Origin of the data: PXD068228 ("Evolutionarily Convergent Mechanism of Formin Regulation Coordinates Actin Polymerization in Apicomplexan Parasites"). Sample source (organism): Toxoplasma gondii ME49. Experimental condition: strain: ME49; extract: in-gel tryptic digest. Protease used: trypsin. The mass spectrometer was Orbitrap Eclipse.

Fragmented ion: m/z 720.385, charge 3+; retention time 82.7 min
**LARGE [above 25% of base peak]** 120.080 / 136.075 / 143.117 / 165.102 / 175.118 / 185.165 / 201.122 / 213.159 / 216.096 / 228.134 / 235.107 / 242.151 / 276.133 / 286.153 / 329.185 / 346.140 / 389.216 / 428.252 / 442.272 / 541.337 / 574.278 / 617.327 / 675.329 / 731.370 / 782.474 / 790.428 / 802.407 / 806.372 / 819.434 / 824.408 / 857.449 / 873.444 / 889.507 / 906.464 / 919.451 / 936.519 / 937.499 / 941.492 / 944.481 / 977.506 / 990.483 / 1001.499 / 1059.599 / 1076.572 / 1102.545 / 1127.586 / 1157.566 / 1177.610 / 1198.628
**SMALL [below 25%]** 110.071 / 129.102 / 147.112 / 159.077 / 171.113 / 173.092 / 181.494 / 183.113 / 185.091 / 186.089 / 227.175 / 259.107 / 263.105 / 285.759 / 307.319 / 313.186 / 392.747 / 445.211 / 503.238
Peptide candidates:
  VISQLLQFQTGAAANDLNQK - 0.99
Molecular formula: C94H155N27O31 | Explained intensity: 34% | Bonds covered: 13 of 19 | Source protein: WD domain, G-beta repeat-containing protein (TGME49_311400, S8GCI0) | Species: Toxoplasma gondii | Observed mass: 2158.133 Da | Stretches of unproven order: V1-I2, S3-Q4, L6-Q7, F8-Q9, D16-L17, N18-Q19
Ion assignments: 120.080 F immonium; 129.102 y1-H2O; 147.112 y1; 185.165 a2; 213.159 b2; 329.185 internal ISQ; 389.216 y3; 428.252 b4; 541.337 b5; 617.327 y5; 731.370 y6; 782.474 b7; 802.407 y7; 857.449 y16-H2O^2; 873.444 y8; 944.481 y9; 1001.499 y10; 1102.545 y11